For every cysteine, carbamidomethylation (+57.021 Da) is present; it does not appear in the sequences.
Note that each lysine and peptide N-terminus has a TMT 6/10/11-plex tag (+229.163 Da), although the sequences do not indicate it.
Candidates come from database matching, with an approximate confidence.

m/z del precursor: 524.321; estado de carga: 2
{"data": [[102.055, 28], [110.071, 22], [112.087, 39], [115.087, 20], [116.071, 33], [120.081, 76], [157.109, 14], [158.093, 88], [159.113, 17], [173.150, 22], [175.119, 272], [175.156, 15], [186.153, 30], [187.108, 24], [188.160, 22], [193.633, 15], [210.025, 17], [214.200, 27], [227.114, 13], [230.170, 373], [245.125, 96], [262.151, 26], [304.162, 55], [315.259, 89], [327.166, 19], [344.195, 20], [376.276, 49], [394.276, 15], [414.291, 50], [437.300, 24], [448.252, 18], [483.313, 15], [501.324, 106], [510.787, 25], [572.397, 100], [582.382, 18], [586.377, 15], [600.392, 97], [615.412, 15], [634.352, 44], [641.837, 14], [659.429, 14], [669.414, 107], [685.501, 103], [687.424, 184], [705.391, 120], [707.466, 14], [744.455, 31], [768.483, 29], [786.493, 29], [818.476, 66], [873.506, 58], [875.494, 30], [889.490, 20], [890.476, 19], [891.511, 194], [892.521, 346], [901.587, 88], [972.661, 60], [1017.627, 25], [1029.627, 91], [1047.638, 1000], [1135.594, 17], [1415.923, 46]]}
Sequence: LASVSVSR
Probability correct: 99%
Modified residues: only the fixed ones
Elemental formula: C42[13C]4H83N12[15N]O14
Intensity explained: 62%
Protein match: IgGFc-binding protein (FCGBP, Q9Y6R7)
Residues: 5325-5332
Measured neutral mass: 1046.627 Da
Peak annotations: imm. R-NH3 112.087, y(1)-H2O+ 157.109, y(1)-NH3+ 158.093, y(1)+ 175.119, intact tag 230.170, y(2)-NH3+ 245.125, y(2)+ 262.151, a(1)+ 315.259, y(3)-NH3+ 344.195, b(2)+ 414.291, y(4)+ 448.252, b(3)-H2O+ 483.313, b(3)+ 501.324, a(4)+ 572.397, b(4)-H2O+ 582.382, b(4)+ 600.392, y(6)+ 634.352, a(5)+ 659.429, b(5)-H2O+ 669.414, b(5)+ 687.424, y(7)+ 705.391, b(6)-H2O+ 768.483, b(6)+ 786.493, precursor+ 1047.638

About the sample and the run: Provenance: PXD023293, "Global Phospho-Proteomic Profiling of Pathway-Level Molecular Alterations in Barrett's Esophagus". Sample: Homo sapiens. Sample conditions: material: esophageal biopsy; multiplexed: Barrett's esophagus, paired adjacent normal and non-Barrett's control biopsies. Proteolytic enzyme: trypsin. Tandem mass spectra were obtained on Q Exactive HF-X. Peaks come from MaxQuant's processed lists, in which most multiply charged fragments are given as 1+.